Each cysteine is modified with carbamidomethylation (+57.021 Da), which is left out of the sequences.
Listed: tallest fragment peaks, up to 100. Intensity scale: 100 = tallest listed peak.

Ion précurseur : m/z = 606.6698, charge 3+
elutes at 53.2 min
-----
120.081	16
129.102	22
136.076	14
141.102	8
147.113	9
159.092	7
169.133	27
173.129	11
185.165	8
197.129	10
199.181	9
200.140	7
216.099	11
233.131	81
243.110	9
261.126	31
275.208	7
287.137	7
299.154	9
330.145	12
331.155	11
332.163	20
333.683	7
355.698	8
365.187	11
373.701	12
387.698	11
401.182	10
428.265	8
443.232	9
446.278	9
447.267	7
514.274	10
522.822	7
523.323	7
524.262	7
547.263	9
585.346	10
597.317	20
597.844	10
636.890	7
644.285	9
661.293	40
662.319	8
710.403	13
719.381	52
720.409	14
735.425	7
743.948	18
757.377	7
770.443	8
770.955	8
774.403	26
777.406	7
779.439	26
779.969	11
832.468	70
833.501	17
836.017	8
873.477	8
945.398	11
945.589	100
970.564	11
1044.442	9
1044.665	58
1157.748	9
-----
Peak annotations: [(147.113, "y1 +K"), (275.208, "y2 +K"), (446.278, "y4 +GN"), (719.381, "y6 +LC"), (832.468, "y7 +I"), (522.822, "y9++ +VI"), (779.439, "y14++"), (261.126, "b2 +M[+15.9949]L"), (332.163, "b3 +A"), (547.263, "b5 +SQ"), (661.293, "b6 +N"), (129.102, "y1-H2O"), (735.425, "y13-NH3++"), (770.443, "y14-H2O++"), (197.129, "b2-CH4SO"), (401.182, "b4-H2O"), (233.131, "a2"), (287.137, "int(ASQ)"), (523.323, "y9++ isotope")]
Peptide: M[+15.9949]LASQNIVIILCGNKK
How sure: 99%
PTMs: oxidation on M1
Molecular formula: C78H140N22O23S2
Mass error: -1.5 ppm
Observed mass: 1816.988 Da
Order taken from the database: M1-L2, S4-Q5, V8-I9, L11-C12, G13-N14

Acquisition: The sample is from Homo sapiens. Enzyme: trypsin. The fragmentation method was HCD.